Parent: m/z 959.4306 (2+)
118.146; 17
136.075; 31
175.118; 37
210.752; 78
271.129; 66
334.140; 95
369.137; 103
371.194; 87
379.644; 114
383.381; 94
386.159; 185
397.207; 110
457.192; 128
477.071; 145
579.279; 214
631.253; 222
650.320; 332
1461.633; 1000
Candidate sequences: {"[Formyl]-EIDAGEYDYAIAFQER": 0.40}
Observed mass: 1916.847 Da
Fragment matches: 650.32 y5, 579.28 y4, 386.16 b3, 457.19 b4, 271.13 b2, 175.12 y1, 136.08 imm Y

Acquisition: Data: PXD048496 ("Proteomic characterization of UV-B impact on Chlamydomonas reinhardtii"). The origin of the sample is Chlamydomonas reinhardtii. Experimental condition: material: cells, membrane-enriched pellet; treatment: control (UV-B blocked); time: 16 h; medium: High Salt Medium. Proteolytic enzyme: trypsin. The instrument in this experiment was Q Exactive HF.